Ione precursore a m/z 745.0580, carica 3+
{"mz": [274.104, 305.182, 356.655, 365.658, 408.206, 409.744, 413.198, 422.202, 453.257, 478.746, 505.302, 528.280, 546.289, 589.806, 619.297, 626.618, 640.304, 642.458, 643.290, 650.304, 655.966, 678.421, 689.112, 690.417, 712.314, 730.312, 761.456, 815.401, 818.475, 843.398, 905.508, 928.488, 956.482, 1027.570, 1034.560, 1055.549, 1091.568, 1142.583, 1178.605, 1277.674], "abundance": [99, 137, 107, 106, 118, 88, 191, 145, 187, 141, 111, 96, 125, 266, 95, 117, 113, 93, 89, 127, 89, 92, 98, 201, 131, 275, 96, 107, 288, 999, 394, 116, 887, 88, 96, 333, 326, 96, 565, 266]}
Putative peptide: DERNQSIIVSGESGAGKTVSAK
Reliability: 99%
Modified residues: none | Theoretical neutral mass: 2232.1346 Da | Share of listed intensity explained: 86% | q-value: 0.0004 | Order taken from the database: D1-Q5, G16-K17, T18-V19, S20-K22
What each peak is:
305.182: y3
505.302: y5
690.417: y7
761.456: y8
818.475: y9
409.744: y9^2+
905.508: y10
453.257: y10^2+
1034.560: y11
1091.568: y12
546.289: y12^2+
1178.605: y13
589.806: y13^2+
1277.674: y14
643.290: b5
730.312: b6
365.658: b6^2+
843.398: b7
422.202: b7^2+
956.482: b8
478.746: b8^2+
1055.549: b9
528.280: b9^2+
1142.583: b10
356.655: b6-H2O^2+
413.198: b7-H2O^2+
815.401: a7
928.488: a8
274.104: int SGE

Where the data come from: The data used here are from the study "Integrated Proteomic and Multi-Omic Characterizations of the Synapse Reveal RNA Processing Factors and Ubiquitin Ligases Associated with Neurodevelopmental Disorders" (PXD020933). The study covers Homo sapiens and Mus musculus. Recorded for this sample: material: cortex; genotype: wild type; treatment: immunoprecipitation with anti-CUL3; time: adult; extract: immunoprecipitate. Enzyme used for proteolysis: trypsin. The spectra come from Q Exactive, and fragmentation was by HCD.